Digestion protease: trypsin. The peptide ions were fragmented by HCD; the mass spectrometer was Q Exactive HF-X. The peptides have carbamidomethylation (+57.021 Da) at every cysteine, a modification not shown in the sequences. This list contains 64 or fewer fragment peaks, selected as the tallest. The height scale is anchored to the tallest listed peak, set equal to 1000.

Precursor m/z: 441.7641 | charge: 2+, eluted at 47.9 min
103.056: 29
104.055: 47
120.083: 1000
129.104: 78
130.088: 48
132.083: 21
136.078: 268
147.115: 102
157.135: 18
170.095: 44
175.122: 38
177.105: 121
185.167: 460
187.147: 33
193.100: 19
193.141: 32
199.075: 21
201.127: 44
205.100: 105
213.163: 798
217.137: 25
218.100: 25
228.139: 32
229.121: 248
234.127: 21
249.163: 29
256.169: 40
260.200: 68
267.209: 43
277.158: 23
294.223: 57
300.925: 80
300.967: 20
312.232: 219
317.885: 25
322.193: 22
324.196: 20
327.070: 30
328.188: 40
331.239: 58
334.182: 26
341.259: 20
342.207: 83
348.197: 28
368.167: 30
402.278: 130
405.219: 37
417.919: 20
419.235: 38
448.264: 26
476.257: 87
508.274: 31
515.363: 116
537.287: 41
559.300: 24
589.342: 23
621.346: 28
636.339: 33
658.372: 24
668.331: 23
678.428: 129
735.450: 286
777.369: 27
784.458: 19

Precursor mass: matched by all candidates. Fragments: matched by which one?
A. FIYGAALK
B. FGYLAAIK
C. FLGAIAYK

B
Matched b and y ions stand at 5 for A, 9 for B and 2 for C.

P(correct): 0.99
Fragment assignments: 147.12 [y1], 260.20 [y2], 331.24 [y3], 402.28 [y4], 515.36 [y5], 678.43 [y6], 735.45 [y7], 205.10 [b2], 368.17 [b3], 129.10 [y1-H2O], 130.09 [y1-NH3], 177.11 [a2], 249.16 [internal YL-CO], 256.17 [internal LAA], 277.16 [internal YL], 334.18 [internal GYL], 348.20 [internal YLA], 405.22 [internal GYLA], 419.24 [internal YLAA], 120.08 [imm(F)], 136.08 [imm(Y)]